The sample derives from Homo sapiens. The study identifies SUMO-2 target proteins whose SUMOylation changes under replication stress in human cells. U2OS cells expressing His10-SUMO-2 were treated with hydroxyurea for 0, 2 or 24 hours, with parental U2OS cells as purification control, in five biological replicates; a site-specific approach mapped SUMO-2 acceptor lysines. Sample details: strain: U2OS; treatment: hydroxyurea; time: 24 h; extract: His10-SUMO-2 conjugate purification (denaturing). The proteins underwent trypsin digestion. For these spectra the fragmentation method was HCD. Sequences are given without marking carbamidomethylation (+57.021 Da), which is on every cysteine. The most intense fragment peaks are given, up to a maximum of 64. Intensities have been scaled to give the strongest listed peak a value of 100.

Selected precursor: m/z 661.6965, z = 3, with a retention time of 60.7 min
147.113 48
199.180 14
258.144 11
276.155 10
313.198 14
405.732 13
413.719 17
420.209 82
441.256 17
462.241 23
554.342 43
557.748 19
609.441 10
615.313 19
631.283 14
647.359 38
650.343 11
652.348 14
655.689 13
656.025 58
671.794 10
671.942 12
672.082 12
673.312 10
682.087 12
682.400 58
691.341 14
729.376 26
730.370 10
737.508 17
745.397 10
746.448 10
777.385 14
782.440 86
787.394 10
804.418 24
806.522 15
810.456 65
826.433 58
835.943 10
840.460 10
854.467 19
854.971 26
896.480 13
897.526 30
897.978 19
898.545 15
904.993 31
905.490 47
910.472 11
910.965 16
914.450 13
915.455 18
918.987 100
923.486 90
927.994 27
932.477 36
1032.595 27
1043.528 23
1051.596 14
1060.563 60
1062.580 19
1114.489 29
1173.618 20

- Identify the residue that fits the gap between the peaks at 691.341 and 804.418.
  The gap is 113.077, which matches leucine or isoleucine (L/I), residue mass 113.084.

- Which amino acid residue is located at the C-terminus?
  K (lysine).

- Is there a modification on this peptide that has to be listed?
  Yes. Modification entry: carbamylation on the N-terminus.

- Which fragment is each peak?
  y1 147.113; y2-H2O 258.144; y2 276.155; b2 313.198; b6 2+ 405.732; y4 420.209; b3 441.256; b4 554.342; precursor-H2O 3+ 655.689; precursor-NH3 3+ 656.025; b5 682.400; y6 691.341; b12 2+ 782.440; y7-NH3 787.394; y7 804.418; b6 810.456; y14 2+ 835.943; b14 2+ 854.467; b14 2+ isotope 854.971; y15-H2O 2+ 904.993; y15-H2O 2+ isotope 905.490; b15-NH3 2+ 910.472; y8-NH3 915.455; b15 2+ 918.987; y8 932.477; b8 1051.596; y10 1173.618

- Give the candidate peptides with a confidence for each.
    (+43.01)-LRQLQQLQQLRDSGEK (0.99)

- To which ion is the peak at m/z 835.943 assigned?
  The ion y14 2+ accounts for m/z 835.943: the last 14 residues (QLQQLQQLRDSGEK), charge 2+.